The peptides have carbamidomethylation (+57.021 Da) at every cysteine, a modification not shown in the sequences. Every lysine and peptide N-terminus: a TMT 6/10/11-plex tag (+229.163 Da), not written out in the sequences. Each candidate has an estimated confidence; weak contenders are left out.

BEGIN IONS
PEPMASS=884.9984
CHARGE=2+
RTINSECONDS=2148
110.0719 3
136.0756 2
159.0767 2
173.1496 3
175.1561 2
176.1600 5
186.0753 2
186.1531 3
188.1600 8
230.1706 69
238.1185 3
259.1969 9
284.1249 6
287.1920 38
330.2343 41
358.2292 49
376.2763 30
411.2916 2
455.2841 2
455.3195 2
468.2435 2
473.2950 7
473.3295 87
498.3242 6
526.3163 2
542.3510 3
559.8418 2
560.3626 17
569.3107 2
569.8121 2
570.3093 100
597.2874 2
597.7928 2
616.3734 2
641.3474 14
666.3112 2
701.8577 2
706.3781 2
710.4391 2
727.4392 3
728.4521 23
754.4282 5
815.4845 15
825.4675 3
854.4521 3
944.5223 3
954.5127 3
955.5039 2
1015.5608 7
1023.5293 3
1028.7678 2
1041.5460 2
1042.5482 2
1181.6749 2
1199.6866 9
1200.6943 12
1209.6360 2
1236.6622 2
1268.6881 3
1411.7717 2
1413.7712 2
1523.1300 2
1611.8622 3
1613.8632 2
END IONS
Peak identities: {"376.28": "y1", "473.33": "y2", "560.36": "y3", "728.45": "y5", "815.48": "y6", "944.52": "y7", "1015.56": "y8", "1199.69": "y10", "1411.77": "y12", "287.19": "b1", "358.23": "b2", "455.28": "b3", "570.31": "b4", "641.35": "b5", "754.43": "b6", "825.47": "b7", "954.51": "b8", "1041.55": "b9", "1209.64": "b11", "455.32": "y2-H2O", "542.35": "y3-H2O", "710.44": "y5-H2O", "1181.67": "y10-H2O", "1023.53": "b9-H2O", "259.20": "a1", "330.23": "a2", "159.08": "int(AS)", "284.12": "int(APN(+0.98))", "468.24": "int(PN(+0.98)ALA)", "597.29": "int(PN(+0.98)ALAE)", "230.17": "whole tag", "1042.55": "b9 iso1", "1200.69": "y10 iso1"}
Sequence: GAPN(+0.98)ALAESPASPK
Probability correct: 99%
Also possible: none in contention
Modifications: deamidation on N4
Monoisotopic mass: 1767.9773 Da
Precursor error: +2.8 ppm
Matched intensity: 87%
Organism: Mus musculus

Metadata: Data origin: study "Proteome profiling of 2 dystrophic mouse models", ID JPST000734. Organism(s): Mus musculus. Recorded for this sample: strain: C57BL/6 background; material: tibialis anterior muscle; health: mixed: healthy and Duchenne muscular dystrophy models; multiplexed genotypes: wild type, mdx, mdx52 (3 mice each); fraction: IEF fraction 27. Enzyme used for proteolysis: trypsin. Instrument: Q Exactive; fragmentation: HCD.